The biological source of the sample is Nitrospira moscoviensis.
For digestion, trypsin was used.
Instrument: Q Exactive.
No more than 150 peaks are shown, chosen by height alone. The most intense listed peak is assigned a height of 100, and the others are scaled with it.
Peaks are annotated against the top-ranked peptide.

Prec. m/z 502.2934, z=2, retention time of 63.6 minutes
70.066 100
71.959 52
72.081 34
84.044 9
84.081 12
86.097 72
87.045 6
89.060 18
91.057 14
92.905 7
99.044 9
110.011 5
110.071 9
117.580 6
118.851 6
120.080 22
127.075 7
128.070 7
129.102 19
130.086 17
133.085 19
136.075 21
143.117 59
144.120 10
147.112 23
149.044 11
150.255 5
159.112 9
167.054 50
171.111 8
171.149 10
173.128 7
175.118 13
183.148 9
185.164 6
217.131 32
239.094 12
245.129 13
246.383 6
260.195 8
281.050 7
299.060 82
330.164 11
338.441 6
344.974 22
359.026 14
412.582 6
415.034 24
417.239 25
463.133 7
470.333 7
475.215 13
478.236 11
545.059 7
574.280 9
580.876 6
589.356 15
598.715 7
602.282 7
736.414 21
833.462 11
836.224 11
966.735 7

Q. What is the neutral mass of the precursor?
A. Neutral mass: 1002.572 Da; formula: (m/z − 1.00728) × 2.

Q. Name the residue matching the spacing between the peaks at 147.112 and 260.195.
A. Taking the difference yields 113.083, in agreement with leucine or isoleucine (L/I), residue mass 113.084.

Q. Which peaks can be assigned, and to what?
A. immonium P = 70.066, immonium V = 72.081, immonium E-18 = 84.044, immonium K-17 = 84.081, immonium L/I = 86.097, immonium F = 120.080, y1-18 = 129.102, y1-17 = 130.086, a2 = 143.117, a2 iso1 = 144.120, y1 = 147.112, b2 = 171.111, y2 = 260.195, internal TEV = 330.164, y7^2+ = 417.239, internal PFTE = 475.215, internal PFTEV = 574.280, y5 = 589.356, y6 = 736.414, y7 = 833.462

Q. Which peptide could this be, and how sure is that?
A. GIPFTEVLK
Confidence in the match: 0.99

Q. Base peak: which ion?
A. Ion immonium P is the peak at m/z 70.066: the immonium ion of proline.

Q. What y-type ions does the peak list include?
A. y1, y2, y5, y6 and y7.

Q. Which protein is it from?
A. Uncharacterized protein (NITMOv2_1737, A0A0K2GC16), residues 54 to 62.